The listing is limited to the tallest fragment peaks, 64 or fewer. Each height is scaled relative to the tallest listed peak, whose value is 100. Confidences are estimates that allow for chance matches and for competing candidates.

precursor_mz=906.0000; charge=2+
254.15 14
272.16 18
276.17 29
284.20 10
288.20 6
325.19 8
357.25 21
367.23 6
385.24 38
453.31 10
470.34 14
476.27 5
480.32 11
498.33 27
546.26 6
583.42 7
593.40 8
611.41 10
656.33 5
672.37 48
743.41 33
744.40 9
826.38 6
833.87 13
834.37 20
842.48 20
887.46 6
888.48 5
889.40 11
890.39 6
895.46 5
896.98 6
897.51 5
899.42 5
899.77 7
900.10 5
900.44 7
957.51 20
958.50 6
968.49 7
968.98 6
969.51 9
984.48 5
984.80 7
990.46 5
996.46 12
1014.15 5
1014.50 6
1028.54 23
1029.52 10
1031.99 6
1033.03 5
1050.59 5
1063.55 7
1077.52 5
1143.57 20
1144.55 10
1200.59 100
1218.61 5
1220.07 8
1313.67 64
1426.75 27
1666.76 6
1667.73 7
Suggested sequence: LTGLLLGDADVAPGTELR (confidence 0.99)
PTMs: none | Calculated mass: 1809.9836 Da | Error: +1.0 ppm | Matched intensity: 66% | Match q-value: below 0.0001 | Observed mass: 1809.985 Da
What each peak is:
  1200.59 y12
  1313.67 y13
  672.37 y6
  385.24 b4
  743.41 y7
  1426.75 y14
  498.33 b5
  1028.54 y10
  357.25 a4
  1143.57 y11
  842.48 y8
  957.51 y9
  272.16 b3
  470.34 a5
  254.15 b3-H2O
  480.32 b5-H2O
  611.41 b6
  284.20 int GLL
  969.51 b10
  325.19 int VAPG
  593.40 b6-H2O
  583.42 a6
  288.20 y2
  367.23 b4-H2O
  896.98 precursor-H2O 2+
  1050.59 b11-H2O

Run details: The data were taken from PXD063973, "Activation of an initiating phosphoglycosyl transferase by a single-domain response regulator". Derived from Myxococcus xanthus DK 1622. Digested with trypsin. Acquisition details: instrument Orbitrap Exploris 480, fragmentation HCD.